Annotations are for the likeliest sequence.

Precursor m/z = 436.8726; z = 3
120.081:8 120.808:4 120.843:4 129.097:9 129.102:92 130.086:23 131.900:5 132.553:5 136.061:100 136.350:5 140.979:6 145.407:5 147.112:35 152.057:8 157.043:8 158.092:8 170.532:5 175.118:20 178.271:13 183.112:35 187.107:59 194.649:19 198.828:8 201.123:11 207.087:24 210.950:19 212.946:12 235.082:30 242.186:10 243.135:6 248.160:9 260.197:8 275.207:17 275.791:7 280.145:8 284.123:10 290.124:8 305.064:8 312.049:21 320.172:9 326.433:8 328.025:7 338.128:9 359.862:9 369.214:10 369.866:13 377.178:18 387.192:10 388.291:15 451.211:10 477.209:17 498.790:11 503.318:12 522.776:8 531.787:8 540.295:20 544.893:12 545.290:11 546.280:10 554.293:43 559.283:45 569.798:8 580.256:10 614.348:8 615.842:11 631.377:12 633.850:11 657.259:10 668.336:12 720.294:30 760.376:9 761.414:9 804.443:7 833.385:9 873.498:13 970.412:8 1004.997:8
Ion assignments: {"y1": 147.112, "y2": 275.207, "y3": 388.291, "y3++": 194.649, "y4": 503.318, "y5": 631.377, "y7": 873.498, "y1-H2O": 129.102, "y1-NH3": 130.086, "y5-NH3": 614.348, "y9-H3PO4++": 540.295, "b3-H3PO4": 338.128, "b4-H3PO4": 451.211, "b5-H3PO4": 580.256}
Proposed sequence: MS[Phospho]HLEQDLKK
Confidence: 99%
PTMs: phosphorylation on S2 | Chemical formula: C52H90N15O20PS | Calculated mass: 1307.5945 Da | Explained intensity: 25% | Stretches of unproven order: M1-H3, L4-E5

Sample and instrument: The study covers Saccharomyces cerevisiae and Homo sapiens. Instrument used: Orbitrap Fusion Lumos.